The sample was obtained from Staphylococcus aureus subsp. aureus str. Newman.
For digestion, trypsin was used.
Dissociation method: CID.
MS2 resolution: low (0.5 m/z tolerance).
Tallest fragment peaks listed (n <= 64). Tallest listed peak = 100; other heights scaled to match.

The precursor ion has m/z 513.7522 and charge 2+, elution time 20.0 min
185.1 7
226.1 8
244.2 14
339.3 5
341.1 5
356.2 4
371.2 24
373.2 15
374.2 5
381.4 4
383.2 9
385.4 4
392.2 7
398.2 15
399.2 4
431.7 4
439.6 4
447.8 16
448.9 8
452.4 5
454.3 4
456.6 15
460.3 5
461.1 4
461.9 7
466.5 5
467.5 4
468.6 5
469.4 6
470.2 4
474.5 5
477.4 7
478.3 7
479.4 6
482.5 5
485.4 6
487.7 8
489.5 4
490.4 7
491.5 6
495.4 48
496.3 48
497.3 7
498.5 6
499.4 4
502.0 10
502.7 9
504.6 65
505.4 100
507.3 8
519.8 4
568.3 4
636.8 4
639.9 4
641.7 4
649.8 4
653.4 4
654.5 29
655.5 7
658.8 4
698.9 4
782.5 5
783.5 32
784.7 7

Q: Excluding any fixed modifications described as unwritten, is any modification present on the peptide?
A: Yes; a heavy SILAC label on K5 and a heavy SILAC label on R8.

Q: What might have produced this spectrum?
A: NEEFK[+8.0142]GER[+10.0083]
P(correct): 0.99
Other contenders: none close

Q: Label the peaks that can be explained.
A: 504.6 [prec-H2O^2] | 783.5 [y6] | 654.5 [y5] | 371.2 [y3] | 447.8 [y7-H2O^2] | 373.2 [b3] | 456.6 [y7^2] | 244.2 [b2] | 507.3 [y4] | 226.1 [b2-H2O] | 185.1 [y1] | 655.5 [y5 isotope] | 490.4 [y4-NH3] | 784.7 [y6 isotope] | 374.2 [b3 isotope] | 356.2 [b3-NH3]

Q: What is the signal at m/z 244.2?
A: The peak at m/z 244.2 comes from b2, that is, the first 2 residues (NE), charge 1+.

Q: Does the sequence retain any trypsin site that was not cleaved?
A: Count: 0.

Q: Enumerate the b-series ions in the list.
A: b2 and b3.